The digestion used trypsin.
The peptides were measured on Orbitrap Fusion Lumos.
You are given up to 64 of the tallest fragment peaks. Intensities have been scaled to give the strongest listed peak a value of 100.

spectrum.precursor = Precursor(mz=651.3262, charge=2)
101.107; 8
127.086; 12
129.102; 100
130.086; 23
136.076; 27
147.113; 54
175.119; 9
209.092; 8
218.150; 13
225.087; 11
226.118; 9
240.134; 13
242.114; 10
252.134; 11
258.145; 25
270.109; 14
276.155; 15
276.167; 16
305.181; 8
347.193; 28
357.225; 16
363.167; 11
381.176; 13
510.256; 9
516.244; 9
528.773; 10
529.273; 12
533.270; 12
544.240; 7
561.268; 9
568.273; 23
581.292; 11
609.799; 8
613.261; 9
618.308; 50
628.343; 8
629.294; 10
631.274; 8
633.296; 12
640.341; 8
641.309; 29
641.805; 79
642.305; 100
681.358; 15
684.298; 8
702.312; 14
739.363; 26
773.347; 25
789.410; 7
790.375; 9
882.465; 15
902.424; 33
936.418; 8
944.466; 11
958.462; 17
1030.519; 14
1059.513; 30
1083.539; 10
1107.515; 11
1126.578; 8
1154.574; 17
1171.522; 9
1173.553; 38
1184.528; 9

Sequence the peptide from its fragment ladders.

At charge 2+, a precursor m/z of 651.3262 gives a neutral mass of 1300.638 Da.

y ions in order from the C-terminus, measured from water plus a proton (19.018):
y1 175.119: +156.101 = R
y2 276.167: +101.048 = T
y4 568.273: +292.106 = a gap consistent with E + Y
y5 681.358: +113.085 = L/I
y7 958.462: +277.104 = a gap consistent with N + Y
y8 1059.513: +101.051 = T
y9 1173.553: +114.040 = N
How far from the last y ion to MH+? 128.09 = K

Sequence with mass gaps: KNT<277.104>L<292.106>TR. L = Leu or Ile.

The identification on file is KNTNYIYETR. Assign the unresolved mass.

277.104 Da is NY, whose residues add up to 277.106.
292.106 Da is YE, whose residues add up to 292.106.
The peptide's calculated mass is 1300.641 Da.

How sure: 99%
Annotation:
ion	m/z
y9+	1173.553
y8+	1059.513
immonium Y	136.076
y4+	568.273
y7+	958.462
y2+	276.167
y5+	681.358
y1+	175.119
b2-NH3+	226.118
a1+	101.107